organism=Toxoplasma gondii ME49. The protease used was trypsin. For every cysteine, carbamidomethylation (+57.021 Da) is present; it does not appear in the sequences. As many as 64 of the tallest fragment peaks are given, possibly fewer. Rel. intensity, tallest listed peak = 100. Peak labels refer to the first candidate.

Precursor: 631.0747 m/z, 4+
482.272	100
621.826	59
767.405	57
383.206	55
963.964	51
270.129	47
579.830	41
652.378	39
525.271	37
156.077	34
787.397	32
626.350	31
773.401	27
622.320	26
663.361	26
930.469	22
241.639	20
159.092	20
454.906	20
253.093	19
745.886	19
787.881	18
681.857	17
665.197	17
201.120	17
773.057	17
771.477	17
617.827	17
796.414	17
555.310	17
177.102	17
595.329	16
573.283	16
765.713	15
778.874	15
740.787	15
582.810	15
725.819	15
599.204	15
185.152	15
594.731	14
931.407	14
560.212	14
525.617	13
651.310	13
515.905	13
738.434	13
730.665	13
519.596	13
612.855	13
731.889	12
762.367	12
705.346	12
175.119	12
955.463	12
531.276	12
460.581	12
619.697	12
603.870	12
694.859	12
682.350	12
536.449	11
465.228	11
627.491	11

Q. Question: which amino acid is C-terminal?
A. H (histidine).

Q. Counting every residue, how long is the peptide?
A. Peptide length = 21 residues.

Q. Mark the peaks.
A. {"482.27": "y4", "767.41": "y7", "383.21": "y3", "963.96": "b16 2+", "652.38": "y6", "156.08": "y1", "787.40": "b13-H2O 2+", "773.40": "b7", "930.47": "y8", "241.64": "y4 2+", "159.09": "imm. W", "454.91": "b11 3+", "253.09": "y2-NH3", "745.89": "b12 2+", "681.86": "b11 2+", "201.12": "b2", "617.83": "b10 2+", "796.41": "b13 2+", "573.28": "b5", "955.46": "b16-NH3 2+", "531.28": "b13 3+"}

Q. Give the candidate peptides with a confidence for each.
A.
  VTKEDSIKWFQQTYDGIVLNH (firm, 99%)

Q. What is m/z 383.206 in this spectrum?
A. m/z 383.206 is assigned as y3, that is, the last 3 residues (LNH), charge 1+.